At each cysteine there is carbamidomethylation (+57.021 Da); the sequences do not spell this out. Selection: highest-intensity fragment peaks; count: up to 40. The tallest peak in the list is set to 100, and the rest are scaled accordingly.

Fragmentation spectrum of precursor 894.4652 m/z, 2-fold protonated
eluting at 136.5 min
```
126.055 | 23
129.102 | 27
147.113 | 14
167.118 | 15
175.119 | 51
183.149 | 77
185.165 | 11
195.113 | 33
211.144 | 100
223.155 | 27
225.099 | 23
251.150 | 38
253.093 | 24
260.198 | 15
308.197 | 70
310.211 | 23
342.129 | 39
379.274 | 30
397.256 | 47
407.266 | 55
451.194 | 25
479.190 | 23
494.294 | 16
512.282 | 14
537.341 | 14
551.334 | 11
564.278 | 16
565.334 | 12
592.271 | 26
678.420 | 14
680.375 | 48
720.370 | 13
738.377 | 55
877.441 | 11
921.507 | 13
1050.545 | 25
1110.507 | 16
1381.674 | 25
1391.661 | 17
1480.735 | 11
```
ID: PPLVSALNEEPEDHLK (99%)
Intensity explained: 80% | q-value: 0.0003 | Observed mass: 1786.916 Da
Fragment matches: 147.113 (y1), 260.198 (y2), 397.256 (y3), 512.282 (y4), 738.377 (y6), 1110.507 (y9), 1381.674 (y12), 1480.735 (y13), 195.113 (b2), 308.197 (b3), 407.266 (b4), 494.294 (b5), 565.334 (b6), 678.420 (b7), 921.507 (b9), 1050.545 (b10), 1391.661 (b13), 129.102 (y1-H2O), 720.370 (y6-H2O), 167.118 (a2), 537.341 (a6), 183.149 (int. PL-CO), 211.144 (int. PL), 223.155 (int. HL-CO), 225.099 (int. DH-CO), 251.150 (int. HL), 253.093 (int. DH), 310.211 (int. PLV), 342.129 (int. PED), 479.190 (int. PEDH), 592.271 (int. PEDHL)

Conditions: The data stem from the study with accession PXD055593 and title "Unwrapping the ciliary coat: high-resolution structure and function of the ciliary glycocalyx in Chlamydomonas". Sampled organism(s): Chlamydomonas reinhardtii. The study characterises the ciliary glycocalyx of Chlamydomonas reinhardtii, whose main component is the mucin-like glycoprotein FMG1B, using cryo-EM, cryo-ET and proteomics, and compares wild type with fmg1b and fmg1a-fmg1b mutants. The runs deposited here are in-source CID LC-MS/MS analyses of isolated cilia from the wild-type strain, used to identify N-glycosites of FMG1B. Experimental condition: strain: M32; genotype: wild type; material: isolated cilia. Peptides were produced with trypsin as the protease. Recorded with HCD fragmentation (instrument: Q Exactive HF).